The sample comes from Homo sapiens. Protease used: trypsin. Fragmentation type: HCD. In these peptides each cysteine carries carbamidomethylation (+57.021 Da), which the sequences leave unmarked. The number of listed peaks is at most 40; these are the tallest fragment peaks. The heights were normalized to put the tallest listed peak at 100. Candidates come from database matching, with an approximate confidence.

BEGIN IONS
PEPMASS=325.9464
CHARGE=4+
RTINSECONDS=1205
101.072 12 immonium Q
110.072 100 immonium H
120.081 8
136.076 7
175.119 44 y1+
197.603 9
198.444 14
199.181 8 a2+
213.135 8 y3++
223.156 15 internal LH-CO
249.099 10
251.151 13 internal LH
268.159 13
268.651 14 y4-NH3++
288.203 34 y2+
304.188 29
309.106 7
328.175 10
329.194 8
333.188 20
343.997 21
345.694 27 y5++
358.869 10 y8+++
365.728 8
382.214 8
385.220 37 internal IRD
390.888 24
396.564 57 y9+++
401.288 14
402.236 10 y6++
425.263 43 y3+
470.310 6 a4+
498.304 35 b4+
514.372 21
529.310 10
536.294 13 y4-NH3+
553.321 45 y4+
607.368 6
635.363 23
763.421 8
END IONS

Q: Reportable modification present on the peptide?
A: No, none.

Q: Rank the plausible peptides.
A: LIRDLHQHLR [secure, 99%]

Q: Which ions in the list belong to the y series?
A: y1, y2, y3, y4, y5, y6, y8 and y9.

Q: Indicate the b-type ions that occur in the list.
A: b4.

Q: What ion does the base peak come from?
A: The peak at m/z 110.072 is assigned to immonium H, which represents the immonium ion of histidine.

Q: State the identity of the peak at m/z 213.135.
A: The peak at m/z 213.135 is y3++: the last 3 residues (HLR), charge 2+.